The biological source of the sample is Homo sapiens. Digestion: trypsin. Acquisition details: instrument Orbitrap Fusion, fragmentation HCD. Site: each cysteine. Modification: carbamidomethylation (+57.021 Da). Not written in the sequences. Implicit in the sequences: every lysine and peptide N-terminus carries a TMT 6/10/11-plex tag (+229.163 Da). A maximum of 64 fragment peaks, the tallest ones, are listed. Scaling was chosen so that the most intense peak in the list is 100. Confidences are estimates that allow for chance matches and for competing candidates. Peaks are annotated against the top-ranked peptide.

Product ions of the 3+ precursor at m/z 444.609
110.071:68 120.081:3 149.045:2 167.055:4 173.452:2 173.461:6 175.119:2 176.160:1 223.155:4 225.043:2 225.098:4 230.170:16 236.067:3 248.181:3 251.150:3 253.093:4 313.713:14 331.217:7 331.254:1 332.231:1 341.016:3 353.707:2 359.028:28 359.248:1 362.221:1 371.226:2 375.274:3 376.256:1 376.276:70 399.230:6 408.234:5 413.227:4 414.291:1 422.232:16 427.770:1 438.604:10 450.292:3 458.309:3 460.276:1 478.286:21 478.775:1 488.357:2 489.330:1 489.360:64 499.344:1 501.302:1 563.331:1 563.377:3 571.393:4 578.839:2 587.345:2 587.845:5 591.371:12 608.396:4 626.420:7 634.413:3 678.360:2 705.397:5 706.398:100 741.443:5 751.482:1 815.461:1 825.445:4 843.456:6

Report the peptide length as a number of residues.
Its length is 7 residues.

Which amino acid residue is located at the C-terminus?
Lysine (K)

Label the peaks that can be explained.
706.398 (b4); 376.276 (y1); 110.071 (immonium H); 489.360 (y2); 478.286 (b2); 230.170 (tag ion); 422.232 (b5++); 313.713 (y3++); 591.371 (b3); 438.604 (p-H2O+++); 626.420 (y3); 331.217 (b1); 843.456 (b5); 741.443 (y4); 253.093 (internal DH); 413.227 (b5-H2O++); 223.155 (internal HL-CO); 825.445 (b5-H2O); 225.098 (internal DH-CO); 450.292 (a2); 251.150 (internal HL); 120.081 (immonium F); 563.377 (a3); 371.226 (y4++); 362.221 (y4-H2O++); 815.461 (a5); 460.276 (b2-H2O); 359.248 (y1-NH3); 427.770 (y5++); 478.775 (b6++); 501.302 (y6++)

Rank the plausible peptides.
* TFLDHLK	99%

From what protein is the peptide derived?
Chloride anion exchanger (SLC26A3, P40879), residues 34 to 40.

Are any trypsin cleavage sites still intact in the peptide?
Zero missed sites.

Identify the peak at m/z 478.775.
m/z 478.775 = b6++; the first 6 residues (TFLDHL), charge 2+.